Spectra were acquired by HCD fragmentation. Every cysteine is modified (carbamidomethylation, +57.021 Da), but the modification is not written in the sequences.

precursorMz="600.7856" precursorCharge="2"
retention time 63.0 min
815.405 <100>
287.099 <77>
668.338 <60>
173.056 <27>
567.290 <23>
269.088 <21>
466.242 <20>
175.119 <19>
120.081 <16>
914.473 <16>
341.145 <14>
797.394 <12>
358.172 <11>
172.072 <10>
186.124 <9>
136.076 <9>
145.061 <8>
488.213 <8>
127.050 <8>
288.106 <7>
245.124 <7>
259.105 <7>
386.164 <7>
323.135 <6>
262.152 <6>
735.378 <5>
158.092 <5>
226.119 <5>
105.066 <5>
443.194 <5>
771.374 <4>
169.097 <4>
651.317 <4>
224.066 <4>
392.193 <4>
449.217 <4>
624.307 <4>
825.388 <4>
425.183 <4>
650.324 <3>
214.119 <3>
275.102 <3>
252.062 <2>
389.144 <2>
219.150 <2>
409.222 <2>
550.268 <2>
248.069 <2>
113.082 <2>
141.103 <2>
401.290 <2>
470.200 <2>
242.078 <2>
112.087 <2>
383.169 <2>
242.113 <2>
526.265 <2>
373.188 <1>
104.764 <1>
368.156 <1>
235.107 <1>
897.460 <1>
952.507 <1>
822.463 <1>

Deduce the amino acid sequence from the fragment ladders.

A neutral mass of 1199.557 Da follows from the precursor at m/z 600.7856 with charge 2+.

Reading from the C-terminal end, the y series starts at water plus a proton (19.018):
y1 175.119: +156.101 = R
y2 262.152: +87.033 = S
y3 409.222: +147.070 = F
y4 466.242: +57.020 = G
y5 567.290: +101.048 = T
y6 668.338: +101.048 = T
y7 815.405: +147.067 = F
y8 914.473: +99.068 = V
Step from the last y ion to MH+: 286.09 = an open gap

b series read N-terminus first; origin at a proton (1.007):
b2 173.056: +172.049 = possibly D + G
b3 287.099: +114.043 = N
b4 386.164: +99.065 = V

These steps get as far as {172.049}NVFTTGFSR, leaving the gaps open.

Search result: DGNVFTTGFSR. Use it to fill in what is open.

DG accounts for the 172.049 gap (calc. 172.048).
Total: 1199.557 Da calculated, 1199.557 Da from the precursor.

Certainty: 99%
Peak identities: 175.12 [y(1)]; 262.15 [y(2)]; 409.22 [y(3)]; 466.24 [y(4)]; 567.29 [y(5)]; 668.34 [y(6)]; 815.41 [y(7)]; 914.47 [y(8)]; 173.06 [b(2)]; 287.10 [b(3)]; 386.16 [b(4)]; 158.09 [y(1)-NH3]; 245.12 [y(2)-NH3]; 392.19 [y(3)-NH3]; 449.22 [y(4)-NH3]; 550.27 [y(5)-NH3]; 650.32 [y(6)-H2O]; 651.32 [y(6)-NH3]; 797.39 [y(7)-H2O]; 269.09 [b(3)-H2O]; 368.16 [b(4)-H2O]; 145.06 [a(2)]; 259.11 [a(3)]; 358.17 [a(4)]; 172.07 [int. GN]; 186.12 [int. NV-CO]; 214.12 [int. NV]; 235.11 [int. FS]; 112.09 [imm. R-NH3]; 120.08 [imm. F]